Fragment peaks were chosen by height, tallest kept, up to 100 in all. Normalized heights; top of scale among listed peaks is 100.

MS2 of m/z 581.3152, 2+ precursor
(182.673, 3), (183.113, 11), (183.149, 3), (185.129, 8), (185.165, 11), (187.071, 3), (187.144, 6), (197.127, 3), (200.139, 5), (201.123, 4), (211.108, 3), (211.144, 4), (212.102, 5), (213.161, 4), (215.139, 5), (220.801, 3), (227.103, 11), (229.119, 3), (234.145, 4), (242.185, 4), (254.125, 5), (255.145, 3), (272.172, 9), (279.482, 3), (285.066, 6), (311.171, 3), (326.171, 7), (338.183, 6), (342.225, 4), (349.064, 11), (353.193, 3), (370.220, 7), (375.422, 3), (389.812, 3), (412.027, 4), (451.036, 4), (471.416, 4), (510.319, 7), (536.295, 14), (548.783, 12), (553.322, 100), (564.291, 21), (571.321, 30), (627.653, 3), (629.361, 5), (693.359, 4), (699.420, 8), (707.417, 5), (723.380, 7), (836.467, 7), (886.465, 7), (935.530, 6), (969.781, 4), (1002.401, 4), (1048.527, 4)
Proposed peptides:
  PEVIYVTGGAR, probability 0.90
Monoisotopic mass: 1160.6190 Da
Share of listed intensity explained: 8%
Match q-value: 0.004
Protein match: Adenosylcobinamide kinase (cobP, Q8KDU9)
Location: 2-12
Species: Chlorobaculum tepidum
Neutral mass: 1160.616 Da
Order not fixed by the main ion series: P1-E2, Y5-R11
Fragment annotation: b2 (227.103), b3 (326.171), y7 (723.380), y8 (836.467), y9 (935.530)

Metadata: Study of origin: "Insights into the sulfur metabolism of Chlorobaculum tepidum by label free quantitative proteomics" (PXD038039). The sample was taken from Chlorobaculum tepidum TLS. Conditions of this sample: material: whole cell lysate; time: 40 hours post incubation. Proteins were cut into peptides with trypsin. Fragmentation mode: HCD.